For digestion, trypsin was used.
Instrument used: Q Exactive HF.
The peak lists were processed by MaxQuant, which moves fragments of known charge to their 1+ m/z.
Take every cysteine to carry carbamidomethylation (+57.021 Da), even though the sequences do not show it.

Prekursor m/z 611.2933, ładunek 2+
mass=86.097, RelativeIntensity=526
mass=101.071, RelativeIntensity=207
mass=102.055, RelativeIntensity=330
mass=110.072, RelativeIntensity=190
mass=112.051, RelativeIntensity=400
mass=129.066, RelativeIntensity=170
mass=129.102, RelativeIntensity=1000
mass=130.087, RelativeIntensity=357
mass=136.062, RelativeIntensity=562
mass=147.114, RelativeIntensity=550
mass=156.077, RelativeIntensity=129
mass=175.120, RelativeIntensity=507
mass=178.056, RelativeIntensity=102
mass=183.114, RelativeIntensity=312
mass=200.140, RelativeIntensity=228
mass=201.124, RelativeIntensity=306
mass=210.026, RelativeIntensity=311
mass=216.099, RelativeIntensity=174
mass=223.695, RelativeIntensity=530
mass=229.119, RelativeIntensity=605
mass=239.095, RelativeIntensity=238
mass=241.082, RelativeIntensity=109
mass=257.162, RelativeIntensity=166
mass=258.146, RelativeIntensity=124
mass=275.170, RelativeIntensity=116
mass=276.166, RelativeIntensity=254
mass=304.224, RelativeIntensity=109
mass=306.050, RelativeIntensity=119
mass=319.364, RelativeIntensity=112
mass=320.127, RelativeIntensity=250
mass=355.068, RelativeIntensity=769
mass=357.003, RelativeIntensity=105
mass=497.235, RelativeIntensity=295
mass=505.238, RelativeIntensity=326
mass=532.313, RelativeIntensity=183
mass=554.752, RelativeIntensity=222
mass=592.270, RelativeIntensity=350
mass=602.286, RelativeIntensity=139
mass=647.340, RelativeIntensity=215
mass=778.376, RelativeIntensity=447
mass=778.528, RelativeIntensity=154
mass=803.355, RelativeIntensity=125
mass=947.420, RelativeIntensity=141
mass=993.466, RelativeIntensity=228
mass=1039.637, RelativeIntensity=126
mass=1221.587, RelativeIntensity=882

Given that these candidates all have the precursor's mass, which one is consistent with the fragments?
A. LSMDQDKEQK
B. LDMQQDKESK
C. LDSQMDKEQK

C fits best. Count of matched b and y ions: 7 for A, 5 for B and 10 for C.

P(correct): 0.99
What each peak is: 147.114 y(1) | 275.170 y(2) | 532.313 y(4) | 647.340 y(5) | 778.376 y(6) | 993.466 y(8) | 497.235 y(8)^2+ | 554.752 y(9)^2+ | 229.119 b(2) | 947.420 b(8) | 129.102 y(1)-H2O | 130.087 y(1)-NH3 | 257.162 y(2)-H2O | 258.146 y(2)-NH3 | 201.124 a(2) | 602.286 p-H2O^2+ | 1221.587 p | 86.097 imm L/I | 101.071 imm Q | 102.055 imm E